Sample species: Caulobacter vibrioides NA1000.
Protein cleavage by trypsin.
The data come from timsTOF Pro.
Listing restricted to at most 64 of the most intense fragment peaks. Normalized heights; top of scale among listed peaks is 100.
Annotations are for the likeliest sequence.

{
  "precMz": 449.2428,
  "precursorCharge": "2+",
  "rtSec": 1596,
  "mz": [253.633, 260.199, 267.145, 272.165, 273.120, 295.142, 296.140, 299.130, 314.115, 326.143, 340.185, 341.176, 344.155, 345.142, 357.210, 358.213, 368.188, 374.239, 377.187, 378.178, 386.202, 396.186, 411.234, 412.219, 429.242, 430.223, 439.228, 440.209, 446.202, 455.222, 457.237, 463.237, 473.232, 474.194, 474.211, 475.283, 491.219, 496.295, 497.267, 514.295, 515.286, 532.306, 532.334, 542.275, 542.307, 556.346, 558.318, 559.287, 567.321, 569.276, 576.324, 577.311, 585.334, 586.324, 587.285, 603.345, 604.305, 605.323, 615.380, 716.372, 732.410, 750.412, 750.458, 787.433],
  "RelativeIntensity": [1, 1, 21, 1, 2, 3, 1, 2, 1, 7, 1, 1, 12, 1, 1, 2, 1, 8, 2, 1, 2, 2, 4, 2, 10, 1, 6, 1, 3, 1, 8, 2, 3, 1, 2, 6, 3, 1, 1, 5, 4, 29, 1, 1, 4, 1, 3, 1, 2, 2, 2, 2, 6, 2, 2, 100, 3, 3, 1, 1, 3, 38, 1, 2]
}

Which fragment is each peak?
y6 at 603.345, y7 at 750.412, y5 at 532.306, a2 at 267.145, int. AGTN at 344.155, y3 at 374.239, y4 at 475.283, y6-H2O at 585.334, y5-H2O at 514.295, y5-NH3 at 515.286, y7-H2O at 732.410, b2 at 295.142, int. GTN at 273.120, int. GTNI at 386.202, y6-NH3 at 586.324, y2 at 260.199, y3-NH3 at 357.210

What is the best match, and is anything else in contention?
FFAGTNIK (prob. 0.99)

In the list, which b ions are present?
b2.

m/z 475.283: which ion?
m/z 475.283 is due to y4, that is, the last 4 residues (TNIK), charge 1+.